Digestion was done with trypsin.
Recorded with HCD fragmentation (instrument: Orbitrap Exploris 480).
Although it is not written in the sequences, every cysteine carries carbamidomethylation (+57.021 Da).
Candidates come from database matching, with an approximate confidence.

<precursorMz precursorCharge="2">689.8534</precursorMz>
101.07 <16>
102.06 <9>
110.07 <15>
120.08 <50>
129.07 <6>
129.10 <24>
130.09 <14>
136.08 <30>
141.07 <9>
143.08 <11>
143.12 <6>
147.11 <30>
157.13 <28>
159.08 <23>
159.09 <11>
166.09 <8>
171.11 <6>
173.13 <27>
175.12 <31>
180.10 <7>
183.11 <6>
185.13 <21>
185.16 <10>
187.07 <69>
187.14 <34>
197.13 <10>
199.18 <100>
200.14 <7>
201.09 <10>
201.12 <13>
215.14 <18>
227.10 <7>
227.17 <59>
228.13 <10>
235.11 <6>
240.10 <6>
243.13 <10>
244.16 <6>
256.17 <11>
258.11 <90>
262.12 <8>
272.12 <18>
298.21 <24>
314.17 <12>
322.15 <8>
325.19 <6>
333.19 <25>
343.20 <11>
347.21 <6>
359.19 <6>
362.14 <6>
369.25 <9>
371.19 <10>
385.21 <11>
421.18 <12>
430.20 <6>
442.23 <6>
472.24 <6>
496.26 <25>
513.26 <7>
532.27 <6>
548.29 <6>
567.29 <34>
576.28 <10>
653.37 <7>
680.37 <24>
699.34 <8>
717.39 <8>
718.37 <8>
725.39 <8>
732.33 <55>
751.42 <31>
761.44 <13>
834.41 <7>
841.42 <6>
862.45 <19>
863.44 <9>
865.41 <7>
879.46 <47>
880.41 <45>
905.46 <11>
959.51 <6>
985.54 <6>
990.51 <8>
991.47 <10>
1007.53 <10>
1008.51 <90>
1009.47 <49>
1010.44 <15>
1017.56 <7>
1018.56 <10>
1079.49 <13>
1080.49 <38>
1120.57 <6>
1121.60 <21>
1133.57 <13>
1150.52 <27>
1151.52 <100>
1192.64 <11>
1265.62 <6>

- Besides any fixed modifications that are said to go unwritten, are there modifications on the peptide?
  No, there is none to report.

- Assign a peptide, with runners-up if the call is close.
  GEALEQAIAYWK
Confidence in the match: 99%
Next best: none found

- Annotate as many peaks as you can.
  101.07 imm Q, 102.06 imm E, 129.10 y1-H2O, 130.09 y1-NH3, 136.08 imm Y, 147.11 y1, 159.08 a2, 159.09 imm W, 187.07 b2, 240.10 b3-H2O, 256.17 internal AIA, 258.11 b3, 314.17 internal EAL, 333.19 y2, 343.20 a4, 371.19 b4, 421.18 internal AYW, 442.23 internal ALEQ, 496.26 y3, 567.29 y4, 680.37 y5, 751.42 y6, 862.45 y7-NH3, 990.51 y8-H2O, 1008.51 y8, 1121.60 y9, 1192.64 y10

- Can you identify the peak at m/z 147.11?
  The ion y1 gives the peak at m/z 147.11; it corresponds to the last residue (K), charge 1+.